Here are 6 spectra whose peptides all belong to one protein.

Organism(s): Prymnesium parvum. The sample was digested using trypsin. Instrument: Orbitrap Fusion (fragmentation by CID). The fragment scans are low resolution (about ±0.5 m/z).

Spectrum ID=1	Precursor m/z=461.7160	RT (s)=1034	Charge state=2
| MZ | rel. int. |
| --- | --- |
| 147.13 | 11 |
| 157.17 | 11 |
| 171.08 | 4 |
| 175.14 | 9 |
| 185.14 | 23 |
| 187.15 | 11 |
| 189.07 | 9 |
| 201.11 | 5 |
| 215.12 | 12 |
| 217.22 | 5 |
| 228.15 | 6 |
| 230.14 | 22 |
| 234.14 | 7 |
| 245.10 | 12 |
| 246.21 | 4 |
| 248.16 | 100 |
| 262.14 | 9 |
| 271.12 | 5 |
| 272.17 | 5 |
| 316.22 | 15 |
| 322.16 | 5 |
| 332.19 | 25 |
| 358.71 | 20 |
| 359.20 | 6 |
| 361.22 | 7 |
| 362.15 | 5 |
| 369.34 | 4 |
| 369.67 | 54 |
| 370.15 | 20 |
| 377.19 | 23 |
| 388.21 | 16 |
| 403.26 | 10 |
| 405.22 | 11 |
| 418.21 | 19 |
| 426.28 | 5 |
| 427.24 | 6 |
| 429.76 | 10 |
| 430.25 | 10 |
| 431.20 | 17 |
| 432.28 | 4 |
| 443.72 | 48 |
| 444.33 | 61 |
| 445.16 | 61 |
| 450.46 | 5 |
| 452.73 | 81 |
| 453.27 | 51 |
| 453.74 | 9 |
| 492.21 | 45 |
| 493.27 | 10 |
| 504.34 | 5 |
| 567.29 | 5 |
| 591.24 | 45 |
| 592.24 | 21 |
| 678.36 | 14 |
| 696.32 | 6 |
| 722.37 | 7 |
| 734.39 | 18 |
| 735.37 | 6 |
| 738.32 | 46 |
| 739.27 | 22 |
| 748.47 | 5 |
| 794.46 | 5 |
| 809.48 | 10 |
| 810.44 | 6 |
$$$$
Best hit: LAM[Oxidation]VDSDR [0.99]
Assigned peaks:
- y(1)+ +R, 175.14
- y(3)+ +SD, 377.19
- y(4)+ +D, 492.21
- y(5)+ +V, 591.24
- y(6)+ +M[Oxidation], 738.32
- y(6)++, 369.67
- y(7)+ +A, 809.48
- y(7)++, 405.22
- b(2)+ +LA, 185.14
- b(3)+ +M[Oxidation], 332.19
- b(4)+ +V, 431.20
- b(7)+ +DSD, 748.47
- y(3)-H2O+, 359.20
- a(2)+, 157.17
- a(4)+, 403.26
- parent-H2O++, 452.73
- b(4)+ M+1, 432.28
- y(4)+ M+1, 493.27
- y(5)+ M+1, 592.24
- y(6)+ M+1, 739.27
- y(7)+ M+1, 810.44

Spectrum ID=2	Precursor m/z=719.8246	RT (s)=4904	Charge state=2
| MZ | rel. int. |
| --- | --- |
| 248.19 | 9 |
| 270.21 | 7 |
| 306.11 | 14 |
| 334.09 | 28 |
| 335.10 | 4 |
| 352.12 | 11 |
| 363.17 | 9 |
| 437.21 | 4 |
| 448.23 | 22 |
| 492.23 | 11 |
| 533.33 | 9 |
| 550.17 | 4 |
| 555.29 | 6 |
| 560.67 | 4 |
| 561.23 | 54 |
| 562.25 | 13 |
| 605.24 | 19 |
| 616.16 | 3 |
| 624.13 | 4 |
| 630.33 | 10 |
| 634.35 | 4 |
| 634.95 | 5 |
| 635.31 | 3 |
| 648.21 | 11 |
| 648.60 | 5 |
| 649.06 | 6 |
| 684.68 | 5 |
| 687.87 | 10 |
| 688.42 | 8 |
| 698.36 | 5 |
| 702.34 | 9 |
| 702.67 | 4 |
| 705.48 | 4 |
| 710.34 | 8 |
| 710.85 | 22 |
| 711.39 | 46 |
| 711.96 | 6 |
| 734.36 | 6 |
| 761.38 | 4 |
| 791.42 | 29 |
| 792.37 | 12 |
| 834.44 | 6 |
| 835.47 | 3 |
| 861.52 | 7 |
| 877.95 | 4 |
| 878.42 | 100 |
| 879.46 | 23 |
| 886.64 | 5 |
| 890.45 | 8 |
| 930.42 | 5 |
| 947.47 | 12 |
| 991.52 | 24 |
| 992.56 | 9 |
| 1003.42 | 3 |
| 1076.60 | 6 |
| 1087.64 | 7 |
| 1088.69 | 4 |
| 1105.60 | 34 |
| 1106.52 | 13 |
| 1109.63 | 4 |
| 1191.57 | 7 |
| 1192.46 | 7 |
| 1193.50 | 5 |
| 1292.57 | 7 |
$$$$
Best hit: M[Oxidation]WNISGELEDTK [0.99]
Assigned peaks:
- y(2)+ +TK, 248.19
- y(3)+ +D, 363.17
- y(4)+ +E, 492.23
- y(5)+ +L, 605.24
- y(6)+ +E, 734.36
- y(7)+ +G, 791.42
- y(8)+ +S, 878.42
- y(9)+ +I, 991.52
- y(10)+ +N, 1105.60
- b(2)+ +M[Oxidation]W, 334.09
- b(3)+ +N, 448.23
- b(4)+ +I, 561.23
- b(5)+ +S, 648.21
- b(7)+ +GE, 834.44
- b(8)+ +L, 947.47
- b(9)+ +E, 1076.60
- b(10)+ +D, 1191.57
- b(11)+ +T, 1292.57
- y(10)-H2O+, 1087.64
- b(5)-H2O+, 630.33
- b(8)-NH3+, 930.42
- a(2)+, 306.11
- a(4)+, 533.33
- parent-H2O++, 710.85
- b(4)+ M+1, 562.25
- y(7)+ M+1, 792.37
- b(7)+ M+1, 835.47
- y(8)+ M+1, 879.46
- y(9)+ M+1, 992.56
- y(10)-H2O+ M+1, 1088.69
- y(10)+ M+1, 1106.52
- b(10)+ M+1, 1192.46

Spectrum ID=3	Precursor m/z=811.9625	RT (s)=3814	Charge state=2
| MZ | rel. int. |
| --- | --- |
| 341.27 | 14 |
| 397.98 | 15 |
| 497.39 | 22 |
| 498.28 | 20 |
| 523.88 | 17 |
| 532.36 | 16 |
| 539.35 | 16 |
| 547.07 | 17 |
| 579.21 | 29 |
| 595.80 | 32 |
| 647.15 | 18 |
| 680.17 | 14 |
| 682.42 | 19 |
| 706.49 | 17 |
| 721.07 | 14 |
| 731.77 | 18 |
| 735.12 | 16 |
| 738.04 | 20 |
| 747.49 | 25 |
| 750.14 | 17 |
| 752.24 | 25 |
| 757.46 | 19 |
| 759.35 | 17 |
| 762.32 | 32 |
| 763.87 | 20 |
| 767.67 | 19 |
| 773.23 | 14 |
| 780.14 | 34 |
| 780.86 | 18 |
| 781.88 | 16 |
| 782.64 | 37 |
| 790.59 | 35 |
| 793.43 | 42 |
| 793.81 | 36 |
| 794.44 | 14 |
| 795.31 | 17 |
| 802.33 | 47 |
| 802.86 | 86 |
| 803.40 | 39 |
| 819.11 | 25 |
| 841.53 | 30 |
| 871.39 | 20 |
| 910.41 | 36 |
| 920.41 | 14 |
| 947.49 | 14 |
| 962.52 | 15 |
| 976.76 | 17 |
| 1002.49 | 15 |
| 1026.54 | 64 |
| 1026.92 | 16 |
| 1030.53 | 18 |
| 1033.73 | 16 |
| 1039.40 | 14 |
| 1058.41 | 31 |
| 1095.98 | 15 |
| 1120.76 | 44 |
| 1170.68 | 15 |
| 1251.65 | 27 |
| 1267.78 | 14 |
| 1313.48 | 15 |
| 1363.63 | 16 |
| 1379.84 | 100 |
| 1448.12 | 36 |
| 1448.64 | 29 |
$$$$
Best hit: IELFSGGHPVTLKPK [0.99]
Assigned peaks:
- y(7)+, 782.64
- y(9)+ +GH, 976.76
- y(10)+ +G, 1033.73
- y(11)+ +S, 1120.76
- y(12)+ +F, 1267.78
- b(8)+, 841.53
- b(12)+, 1251.65
- b(13)+ +K, 1379.84
- parent-H2O++, 802.86

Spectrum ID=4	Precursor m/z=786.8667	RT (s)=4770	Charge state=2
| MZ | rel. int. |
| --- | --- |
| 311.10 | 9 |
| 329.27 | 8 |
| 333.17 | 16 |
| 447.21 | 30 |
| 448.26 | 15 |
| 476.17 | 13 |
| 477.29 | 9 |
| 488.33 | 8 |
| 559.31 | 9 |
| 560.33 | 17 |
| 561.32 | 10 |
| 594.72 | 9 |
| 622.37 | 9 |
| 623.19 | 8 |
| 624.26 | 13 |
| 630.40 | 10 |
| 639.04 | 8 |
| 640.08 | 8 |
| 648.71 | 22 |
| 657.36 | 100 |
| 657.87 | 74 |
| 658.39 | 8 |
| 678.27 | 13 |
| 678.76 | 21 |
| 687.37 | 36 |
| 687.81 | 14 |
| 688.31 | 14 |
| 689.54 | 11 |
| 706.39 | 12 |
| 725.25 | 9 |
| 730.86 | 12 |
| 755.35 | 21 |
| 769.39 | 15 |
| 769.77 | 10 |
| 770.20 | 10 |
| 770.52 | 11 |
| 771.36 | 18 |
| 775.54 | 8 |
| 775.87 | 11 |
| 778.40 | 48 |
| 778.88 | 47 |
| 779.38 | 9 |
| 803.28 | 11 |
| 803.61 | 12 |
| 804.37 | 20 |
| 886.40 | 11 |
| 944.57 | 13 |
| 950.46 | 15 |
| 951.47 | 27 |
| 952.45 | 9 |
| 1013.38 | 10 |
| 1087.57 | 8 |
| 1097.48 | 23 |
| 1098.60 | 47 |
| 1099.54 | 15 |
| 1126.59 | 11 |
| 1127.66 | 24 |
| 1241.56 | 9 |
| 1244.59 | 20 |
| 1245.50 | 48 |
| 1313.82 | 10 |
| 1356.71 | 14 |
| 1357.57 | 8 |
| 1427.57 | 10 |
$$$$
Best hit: LSQFFM[Oxidation]DQINDAK [0.99]
Assigned peaks:
- y(3)+ +DAK, 333.17
- y(4)+ +N, 447.21
- y(5)+ +I, 560.33
- y(6)+ +Q, 688.31
- y(7)+ +D, 803.28
- y(8)+ +M[Oxidation], 950.46
- y(9)+ +F, 1097.48
- y(10)+ +F, 1244.59
- b(3)+ +LSQ, 329.27
- b(4)+ +F, 476.17
- b(8)+, 1013.38
- b(9)+ +I, 1126.59
- b(3)-H2O+, 311.10

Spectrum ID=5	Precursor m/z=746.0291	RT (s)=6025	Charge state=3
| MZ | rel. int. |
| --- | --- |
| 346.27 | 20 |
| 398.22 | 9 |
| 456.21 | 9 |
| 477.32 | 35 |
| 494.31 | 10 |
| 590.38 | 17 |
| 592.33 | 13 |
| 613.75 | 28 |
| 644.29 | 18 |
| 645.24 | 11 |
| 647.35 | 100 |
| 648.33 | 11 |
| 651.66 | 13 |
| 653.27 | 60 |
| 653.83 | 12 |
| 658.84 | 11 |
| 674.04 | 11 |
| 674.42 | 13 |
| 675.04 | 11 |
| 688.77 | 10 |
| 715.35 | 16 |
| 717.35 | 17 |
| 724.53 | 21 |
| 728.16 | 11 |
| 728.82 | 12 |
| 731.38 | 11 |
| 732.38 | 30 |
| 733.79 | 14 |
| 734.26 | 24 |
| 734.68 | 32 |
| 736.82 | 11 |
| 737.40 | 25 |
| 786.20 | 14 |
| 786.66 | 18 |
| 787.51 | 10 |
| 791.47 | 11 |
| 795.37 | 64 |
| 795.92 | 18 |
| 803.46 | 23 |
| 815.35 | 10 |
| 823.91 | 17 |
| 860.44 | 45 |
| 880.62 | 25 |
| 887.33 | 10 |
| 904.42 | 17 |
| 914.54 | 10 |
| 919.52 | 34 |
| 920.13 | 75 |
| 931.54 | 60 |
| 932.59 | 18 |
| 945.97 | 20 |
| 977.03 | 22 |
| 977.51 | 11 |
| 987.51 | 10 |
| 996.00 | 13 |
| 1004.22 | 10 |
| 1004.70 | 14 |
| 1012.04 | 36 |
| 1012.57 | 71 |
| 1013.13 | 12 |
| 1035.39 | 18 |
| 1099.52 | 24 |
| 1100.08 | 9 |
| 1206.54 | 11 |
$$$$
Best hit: ANGQFDVATMGNVANVGLMAQK [0.99]
Assigned peaks:
- y(3)+ +AQK, 346.27
- y(4)+ +M, 477.32
- y(5)+ +L, 590.38
- y(6)+ +G, 647.35
- y(8)+ +NV, 860.44
- y(9)+ +A, 931.54
- y(14)++, 717.35
- b(7)+, 732.38
- b(8)+ +A, 803.46
- b(9)+ +T, 904.42
- b(12)+ +MGN, 1206.54
- b(13)++ +V, 653.27
- b(14)++ +A, 688.77
- b(16)++ +NV, 795.37
- b(17)++ +G, 823.91
- b(18)++ +L, 880.62
- b(19)++ +M, 945.97
- y(9)-NH3+, 914.54
- y(10)-H2O+, 1012.57
- b(7)-NH3+, 715.35
- b(13)-H2O++, 644.29
- y(6)+ M+1, 648.33
- y(9)+ M+1, 932.59

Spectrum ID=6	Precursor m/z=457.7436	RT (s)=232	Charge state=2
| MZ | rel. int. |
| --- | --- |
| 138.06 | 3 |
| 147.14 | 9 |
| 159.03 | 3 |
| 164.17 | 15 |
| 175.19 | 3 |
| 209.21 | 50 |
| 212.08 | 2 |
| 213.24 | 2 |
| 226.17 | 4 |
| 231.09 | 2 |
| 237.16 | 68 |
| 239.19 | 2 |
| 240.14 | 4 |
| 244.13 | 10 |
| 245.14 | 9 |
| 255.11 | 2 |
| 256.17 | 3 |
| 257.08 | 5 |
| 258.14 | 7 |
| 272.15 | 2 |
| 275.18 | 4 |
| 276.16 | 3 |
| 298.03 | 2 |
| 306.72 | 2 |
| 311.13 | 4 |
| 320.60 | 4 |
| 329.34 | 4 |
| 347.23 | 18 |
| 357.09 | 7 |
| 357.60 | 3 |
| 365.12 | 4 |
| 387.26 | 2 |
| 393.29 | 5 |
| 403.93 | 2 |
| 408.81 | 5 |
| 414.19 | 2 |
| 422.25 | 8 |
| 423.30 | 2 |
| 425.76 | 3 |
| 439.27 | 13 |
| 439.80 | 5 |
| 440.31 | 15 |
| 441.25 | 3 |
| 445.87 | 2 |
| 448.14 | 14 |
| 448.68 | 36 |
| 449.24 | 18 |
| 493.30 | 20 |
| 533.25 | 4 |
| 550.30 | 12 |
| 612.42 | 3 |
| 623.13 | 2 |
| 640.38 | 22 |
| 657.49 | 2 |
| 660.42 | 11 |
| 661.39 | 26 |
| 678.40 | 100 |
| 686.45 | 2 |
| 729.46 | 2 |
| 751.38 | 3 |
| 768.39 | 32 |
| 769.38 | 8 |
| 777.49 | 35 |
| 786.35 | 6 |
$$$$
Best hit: HVQQFQK [0.99]
Assigned peaks:
- y(1)+ +K, 147.14
- y(2)+ +Q, 275.18
- y(3)+ +F, 422.25
- y(4)+ +Q, 550.30
- y(5)+ +Q, 678.40
- y(6)+ +V, 777.49
- b(2)+ +HV, 237.16
- b(3)+ +Q, 365.12
- b(4)+ +Q, 493.30
- b(5)+ +F, 640.38
- b(6)+ +Q, 768.39
- y(2)-NH3+, 258.14
- y(4)-NH3+, 533.25
- y(5)-H2O+, 660.42
- y(5)-NH3+, 661.39
- b(3)-H2O+, 347.23
- b(6)-NH3+, 751.38
- a(2)+, 209.21
- parent-H2O++, 448.68
- y(3)+ M+1, 423.30
- b(6)+ M+1, 769.38

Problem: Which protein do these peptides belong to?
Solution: Isocitrate dehydrogenase (NADP(+)) (AB1Y20_004663, A0AB34IZW7).

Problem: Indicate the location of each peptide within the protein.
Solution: IELFSGGHPVTLKPK (212-226), LSQFFMDQINDAK (245-257), LAMVDSDR (342-349), MWNISGELEDTK (376-387), ANGQFDVATMGNVANVGLMAQK (408-429), HVQQFQK (603-609).

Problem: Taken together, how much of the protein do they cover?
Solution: 10% of the sequence (77 out of 746 residues).